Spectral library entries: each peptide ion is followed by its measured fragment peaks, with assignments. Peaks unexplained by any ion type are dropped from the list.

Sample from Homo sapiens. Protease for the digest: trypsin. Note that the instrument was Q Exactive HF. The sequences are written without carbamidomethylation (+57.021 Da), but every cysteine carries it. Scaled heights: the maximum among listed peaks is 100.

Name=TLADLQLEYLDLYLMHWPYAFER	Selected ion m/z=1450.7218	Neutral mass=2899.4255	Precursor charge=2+
175.1188; 32 (y1)
187.1441; 38 (a2)
215.1390; 42 (b2)
242.1482; 11 (internal-LQ)
401.2025; 31 (b4)
451.2296; 12 (y3)
514.2889; 14 (b5)
642.3356; 9 (b6)
738.3982; 8 (b7-NH3)
755.4274; 9 (b7)
782.3852; 100 (y6)
968.4651; 44 (y7)
1105.5302; 23 (y8)
1236.5746; 32 (y9)
1349.6409; 10 (y10)
1350.6519; 15 (y10 isotope)
1512.7028; 13 (y11)
1625.7682; 9 (y12)
Match probability: 99%